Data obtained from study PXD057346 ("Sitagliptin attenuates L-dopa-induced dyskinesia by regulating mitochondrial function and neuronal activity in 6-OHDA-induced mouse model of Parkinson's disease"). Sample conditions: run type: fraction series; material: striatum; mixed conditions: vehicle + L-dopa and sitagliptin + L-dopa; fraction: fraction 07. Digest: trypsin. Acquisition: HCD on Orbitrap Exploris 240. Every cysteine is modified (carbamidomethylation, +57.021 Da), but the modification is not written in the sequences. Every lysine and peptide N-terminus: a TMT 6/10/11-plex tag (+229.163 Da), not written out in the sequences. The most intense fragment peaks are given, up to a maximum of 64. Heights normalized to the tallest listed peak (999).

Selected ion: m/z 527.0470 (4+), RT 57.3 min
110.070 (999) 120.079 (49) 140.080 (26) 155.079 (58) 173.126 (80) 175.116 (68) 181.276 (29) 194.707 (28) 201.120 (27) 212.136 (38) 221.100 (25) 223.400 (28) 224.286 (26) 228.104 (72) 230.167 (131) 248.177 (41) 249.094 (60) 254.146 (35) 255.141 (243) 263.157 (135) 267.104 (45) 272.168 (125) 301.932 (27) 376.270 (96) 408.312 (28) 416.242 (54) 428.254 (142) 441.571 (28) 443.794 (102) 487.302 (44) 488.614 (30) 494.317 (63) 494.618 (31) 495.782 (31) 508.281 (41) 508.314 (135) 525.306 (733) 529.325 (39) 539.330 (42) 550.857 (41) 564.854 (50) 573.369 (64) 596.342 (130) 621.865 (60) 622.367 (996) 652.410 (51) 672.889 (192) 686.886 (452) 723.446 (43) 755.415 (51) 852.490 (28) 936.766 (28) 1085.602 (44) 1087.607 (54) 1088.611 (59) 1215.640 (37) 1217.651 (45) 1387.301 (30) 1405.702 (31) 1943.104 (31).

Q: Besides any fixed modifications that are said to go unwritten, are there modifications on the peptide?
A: None to report.

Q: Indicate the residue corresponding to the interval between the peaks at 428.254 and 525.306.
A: A difference of 97.052 is observed; it matches proline (P), residue mass 97.053.

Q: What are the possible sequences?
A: WIKEIDEHAPGVPR
Assignment confidence: firm, 99%

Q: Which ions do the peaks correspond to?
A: y1 = 175.116, y2 = 272.168, y4 = 428.254, y5 = 525.306, y5²⁺ = 263.157, y6 = 596.342, b1 = 416.242, b2 = 529.325, b3²⁺ = 443.794, b4²⁺ = 508.314, b5²⁺ = 564.854, b6²⁺ = 622.367, b7²⁺ = 686.886, b8²⁺ = 755.415, y2-NH3 = 255.141, y5-NH3 = 508.281, internal PG = 155.079, internal EH-H2O = 249.094, internal PGV = 254.146, internal EH = 267.104, internal KE = 487.302, H immonium = 110.070, intact tag = 230.167